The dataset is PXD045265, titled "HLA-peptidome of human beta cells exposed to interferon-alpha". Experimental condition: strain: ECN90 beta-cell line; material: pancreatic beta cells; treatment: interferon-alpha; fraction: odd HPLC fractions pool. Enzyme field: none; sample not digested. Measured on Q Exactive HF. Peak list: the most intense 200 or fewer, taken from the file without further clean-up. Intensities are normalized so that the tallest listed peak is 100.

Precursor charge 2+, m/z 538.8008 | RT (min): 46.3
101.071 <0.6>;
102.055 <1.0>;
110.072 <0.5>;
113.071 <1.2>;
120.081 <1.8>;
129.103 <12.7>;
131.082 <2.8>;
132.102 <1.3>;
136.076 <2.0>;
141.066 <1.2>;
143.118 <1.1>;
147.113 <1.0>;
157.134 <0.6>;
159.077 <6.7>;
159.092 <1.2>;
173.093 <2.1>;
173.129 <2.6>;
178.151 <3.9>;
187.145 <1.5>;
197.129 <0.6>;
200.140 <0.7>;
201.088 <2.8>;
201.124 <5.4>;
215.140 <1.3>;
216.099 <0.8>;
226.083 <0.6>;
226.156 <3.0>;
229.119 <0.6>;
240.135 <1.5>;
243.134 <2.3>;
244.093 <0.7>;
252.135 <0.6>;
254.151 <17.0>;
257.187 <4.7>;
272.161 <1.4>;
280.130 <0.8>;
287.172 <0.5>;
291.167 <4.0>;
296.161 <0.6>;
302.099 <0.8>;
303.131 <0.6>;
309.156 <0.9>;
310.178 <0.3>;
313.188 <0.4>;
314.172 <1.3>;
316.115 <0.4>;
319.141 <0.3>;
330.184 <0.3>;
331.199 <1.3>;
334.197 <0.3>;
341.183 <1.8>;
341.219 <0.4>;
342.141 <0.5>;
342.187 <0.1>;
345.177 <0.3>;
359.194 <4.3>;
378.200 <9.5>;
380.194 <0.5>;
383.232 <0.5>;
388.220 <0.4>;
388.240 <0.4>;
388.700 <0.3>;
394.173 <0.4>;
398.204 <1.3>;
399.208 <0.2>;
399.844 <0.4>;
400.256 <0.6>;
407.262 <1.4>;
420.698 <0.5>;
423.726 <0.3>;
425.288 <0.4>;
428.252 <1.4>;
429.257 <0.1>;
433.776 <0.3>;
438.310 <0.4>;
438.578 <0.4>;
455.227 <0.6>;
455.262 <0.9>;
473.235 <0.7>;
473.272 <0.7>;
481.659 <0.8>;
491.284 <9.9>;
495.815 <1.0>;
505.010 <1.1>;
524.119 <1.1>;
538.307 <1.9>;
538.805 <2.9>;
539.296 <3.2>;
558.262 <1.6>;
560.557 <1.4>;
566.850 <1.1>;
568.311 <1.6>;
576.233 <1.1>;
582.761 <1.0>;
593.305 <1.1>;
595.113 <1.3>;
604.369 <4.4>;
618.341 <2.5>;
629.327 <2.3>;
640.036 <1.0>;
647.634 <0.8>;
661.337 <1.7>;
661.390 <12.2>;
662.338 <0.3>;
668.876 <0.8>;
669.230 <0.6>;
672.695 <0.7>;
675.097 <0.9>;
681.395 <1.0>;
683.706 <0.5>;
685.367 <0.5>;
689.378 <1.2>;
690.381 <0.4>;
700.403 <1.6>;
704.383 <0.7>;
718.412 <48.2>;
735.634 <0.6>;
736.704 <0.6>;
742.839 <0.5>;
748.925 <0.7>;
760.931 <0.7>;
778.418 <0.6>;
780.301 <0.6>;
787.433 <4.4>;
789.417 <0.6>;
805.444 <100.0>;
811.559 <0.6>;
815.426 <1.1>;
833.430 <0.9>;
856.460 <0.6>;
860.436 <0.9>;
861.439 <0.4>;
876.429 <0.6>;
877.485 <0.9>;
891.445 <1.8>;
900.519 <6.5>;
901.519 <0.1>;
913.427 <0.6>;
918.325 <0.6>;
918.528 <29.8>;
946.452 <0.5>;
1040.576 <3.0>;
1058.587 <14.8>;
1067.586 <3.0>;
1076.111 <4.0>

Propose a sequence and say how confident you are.
* GTLSGGILSSGK: confident, 99%

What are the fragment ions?
y1 at 147.113; y3 at 291.167; y4 at 378.200; y5 at 491.284; y6 at 604.369; y7 at 661.390; y7(2+) at 331.199; y8 at 718.412; y9 at 805.444; y10 at 918.528; b2 at 159.077; b3 at 272.161; b4 at 359.194; b6 at 473.235; y1-H2O at 129.103; y5-H2O at 473.272; y8-H2O at 700.403; y9-H2O at 787.433; y10-H2O at 900.519; b2-H2O at 141.066; b3-H2O at 254.151; b4-H2O at 341.183; b5-H2O at 398.204; b6-H2O at 455.227; b7-H2O at 568.311; b8-H2O at 681.395; a2 at 131.082; precursor(2+) at 538.805; int LS-CO at 173.129; int TL-CO at 187.145; int TL-H2O at 197.129; int LS at 201.124; int TL at 215.140; int GGIL at 341.219; int LSSG at 345.177; b4-H2O+i at 342.187; b5-H2O+i at 399.208; y10-H2O+i at 901.519